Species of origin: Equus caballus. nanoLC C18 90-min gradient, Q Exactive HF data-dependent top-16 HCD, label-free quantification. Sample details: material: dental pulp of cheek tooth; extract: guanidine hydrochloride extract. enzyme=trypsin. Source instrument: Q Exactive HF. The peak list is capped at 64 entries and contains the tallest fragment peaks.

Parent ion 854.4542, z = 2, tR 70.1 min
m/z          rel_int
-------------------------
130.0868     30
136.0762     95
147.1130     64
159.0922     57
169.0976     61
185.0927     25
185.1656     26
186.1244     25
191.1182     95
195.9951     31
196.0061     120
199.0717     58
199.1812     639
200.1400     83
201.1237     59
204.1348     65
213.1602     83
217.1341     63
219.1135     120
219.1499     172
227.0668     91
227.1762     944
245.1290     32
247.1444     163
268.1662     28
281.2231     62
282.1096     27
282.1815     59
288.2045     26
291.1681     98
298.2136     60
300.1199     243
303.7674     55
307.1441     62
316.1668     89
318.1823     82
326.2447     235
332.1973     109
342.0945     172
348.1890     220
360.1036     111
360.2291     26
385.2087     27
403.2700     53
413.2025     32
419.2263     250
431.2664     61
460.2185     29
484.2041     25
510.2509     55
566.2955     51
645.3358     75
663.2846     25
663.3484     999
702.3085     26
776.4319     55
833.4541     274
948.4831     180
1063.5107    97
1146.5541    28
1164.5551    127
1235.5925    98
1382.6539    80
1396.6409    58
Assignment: LLVFATDN(deam)GLPFAGSGK 0.99
Mods: deamidation on N8; Molecular formula: C79H122N18O24; Matched intensity: 74%; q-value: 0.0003; Protein match: Integrin beta (ITGB2, A0A5F5PN54); Position in protein: 350-366; Taxon: Equus caballus; Residues the ladder does not order: none
Fragment annotation: y1 at 147.1130; y2 at 204.1348; y3 at 291.1681; y4 at 348.1890; y5 at 419.2263; y6 at 566.2955; y7 at 663.3484; y8 at 776.4319; y9 at 833.4541; y10 at 948.4831; y11 at 1063.5107; y12 at 1164.5551; y13 at 1235.5925; y14 at 1382.6539; b2 at 227.1762; b3 at 326.2447; y1-NH3 at 130.0868; y2-H2O at 186.1244; y7-H2O at 645.3358; y12-H2O at 1146.5541; a2 at 199.1812; internal LV-CO at 185.1656; internal FA-CO at 191.1182; internal LV at 213.1602; internal PF-CO at 217.1341; internal FA at 219.1135; internal VF-CO at 219.1499; internal PF at 245.1290; internal VF at 247.1444; internal GLP at 268.1662; internal PFA at 316.1668; internal VFA at 318.1823; internal LVF at 360.2291; internal LVFA at 431.2664; internal PFAGS at 460.2185